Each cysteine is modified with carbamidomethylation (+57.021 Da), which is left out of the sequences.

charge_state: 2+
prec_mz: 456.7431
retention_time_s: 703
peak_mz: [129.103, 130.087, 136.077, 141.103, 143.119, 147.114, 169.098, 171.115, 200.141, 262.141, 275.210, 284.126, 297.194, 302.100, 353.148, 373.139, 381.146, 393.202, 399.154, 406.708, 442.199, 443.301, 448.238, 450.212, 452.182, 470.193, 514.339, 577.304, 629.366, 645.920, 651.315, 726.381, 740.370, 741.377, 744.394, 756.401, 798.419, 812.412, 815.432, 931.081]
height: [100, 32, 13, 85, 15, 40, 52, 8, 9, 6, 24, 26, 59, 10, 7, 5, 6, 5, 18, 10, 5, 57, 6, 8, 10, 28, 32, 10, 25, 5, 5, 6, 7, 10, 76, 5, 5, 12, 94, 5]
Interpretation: PADDAPAKK
Conf.: 99%
Modifications: none
Intensity explained: 85%
Bonds covered: 7 of 8
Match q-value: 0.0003
Protein's organism: Trichoplusia ni
Specificity: one end was not made by the enzyme
Labelled peaks:
129.10: y1-H2O+
815.43: y8+
141.10: a2+
744.39: y7+
297.19: internal-PAK
443.30: y4+
169.10: b2+
147.11: y1+
514.34: y5+
130.09: y1-NH3+
470.19: b5+
284.13: b3+
629.37: y6+
275.21: y2+
399.15: b4+
302.10: internal-ADD
452.18: b5-H2O+
200.14: internal-AK
726.38: y7-H2O+
381.15: b4-H2O+
448.24: precursor-NH3++
373.14: internal-ADDA
442.20: a5+

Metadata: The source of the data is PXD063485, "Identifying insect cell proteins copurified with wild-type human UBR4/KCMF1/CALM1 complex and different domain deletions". In terms of species, the sample is from Trichoplusia ni. Experimental condition: strain: High Five cells; material: purified recombinant human UBR4/KCMF1/CALM1 complex with copurified insect proteins; extract: HisTrap affinity and size-exclusion purification. Peptides were generated by digestion with trypsin. The peptide ions were fragmented by HCD; the mass spectrometer was Orbitrap Exploris 480.